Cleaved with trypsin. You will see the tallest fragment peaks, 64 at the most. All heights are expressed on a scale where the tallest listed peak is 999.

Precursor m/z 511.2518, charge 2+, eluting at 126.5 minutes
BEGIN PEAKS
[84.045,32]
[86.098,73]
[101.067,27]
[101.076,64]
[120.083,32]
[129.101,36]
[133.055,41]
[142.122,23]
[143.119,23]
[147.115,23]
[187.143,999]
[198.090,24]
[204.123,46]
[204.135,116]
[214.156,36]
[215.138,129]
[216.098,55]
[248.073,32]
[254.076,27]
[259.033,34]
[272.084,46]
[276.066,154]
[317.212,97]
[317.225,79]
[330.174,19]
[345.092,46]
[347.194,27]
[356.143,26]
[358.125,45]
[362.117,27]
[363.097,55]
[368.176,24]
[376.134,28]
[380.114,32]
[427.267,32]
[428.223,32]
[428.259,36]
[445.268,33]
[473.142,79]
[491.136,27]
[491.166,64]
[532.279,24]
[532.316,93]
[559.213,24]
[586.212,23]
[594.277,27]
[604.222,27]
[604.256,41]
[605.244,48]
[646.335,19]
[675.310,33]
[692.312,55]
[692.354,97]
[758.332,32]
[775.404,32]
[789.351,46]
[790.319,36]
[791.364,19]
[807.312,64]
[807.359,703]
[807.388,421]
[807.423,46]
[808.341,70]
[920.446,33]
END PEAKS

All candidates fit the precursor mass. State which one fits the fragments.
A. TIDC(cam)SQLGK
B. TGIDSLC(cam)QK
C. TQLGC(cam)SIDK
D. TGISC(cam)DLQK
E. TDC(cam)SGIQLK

A, peptide TIDC(cam)SQLGK.

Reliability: 90%
Fragment annotation: 84.045 -> imm. Q-NH3; 86.098 -> imm. L/I; 129.101 -> y1-H2O; 147.115 -> y1; 187.143 -> a2; 198.090 -> internal SQ-H2O; 204.135 -> y2; 215.138 -> b2; 216.098 -> internal SQ; 248.073 -> internal C(cam)S; 276.066 -> internal DC(cam); 317.212 -> y3; 330.174 -> b3; 345.092 -> internal DC(cam)S-H2O; 363.097 -> internal DC(cam)S; 376.134 -> internal C(cam)SQ; 427.267 -> y4-H2O; 428.259 -> y4-NH3; 445.268 -> y4; 532.316 -> y5; 559.213 -> b5-H2O; 675.310 -> y6-NH3; 692.354 -> y6; 789.351 -> y7-H2O; 790.319 -> y7-NH3; 807.359 -> y7; 920.446 -> y8